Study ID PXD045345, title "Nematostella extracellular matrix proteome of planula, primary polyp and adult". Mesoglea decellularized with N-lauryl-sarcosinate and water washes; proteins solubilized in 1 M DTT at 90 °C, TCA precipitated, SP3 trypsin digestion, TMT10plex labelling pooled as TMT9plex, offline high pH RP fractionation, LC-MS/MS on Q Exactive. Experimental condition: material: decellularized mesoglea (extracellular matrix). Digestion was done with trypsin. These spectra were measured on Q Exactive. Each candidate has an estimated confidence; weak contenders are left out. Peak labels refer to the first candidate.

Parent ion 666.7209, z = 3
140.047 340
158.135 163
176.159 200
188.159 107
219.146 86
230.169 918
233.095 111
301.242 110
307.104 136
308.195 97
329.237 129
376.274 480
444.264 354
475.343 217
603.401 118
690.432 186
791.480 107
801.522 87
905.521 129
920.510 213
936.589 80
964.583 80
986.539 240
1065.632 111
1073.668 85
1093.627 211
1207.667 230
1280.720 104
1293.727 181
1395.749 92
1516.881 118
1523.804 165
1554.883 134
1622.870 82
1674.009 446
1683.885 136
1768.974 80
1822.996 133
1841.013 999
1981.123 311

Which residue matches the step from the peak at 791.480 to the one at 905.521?
Gap 114.041: asparagine (N), residue mass 114.043.

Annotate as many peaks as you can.
y_1 376.274
y_2 475.343
y_3 603.401
y_4 690.432
y_5 791.480
y_6 905.521
y_9 1554.883
b_1 329.237
b_2 444.264
b_3 801.522
b_4 964.583
b_5 1093.627
b_6 1207.667
b_8 1395.749
b_9 1523.804
b_10 1622.870
a_1 301.242
a_4 936.589
a_5 1065.632
whole tag 230.169

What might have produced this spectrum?
(tmt)-VDK(tmt)YENTSQVK(tmt) 99%

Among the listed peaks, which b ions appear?
b1, b2, b3, b4, b5, b6, b8, b9 and b10.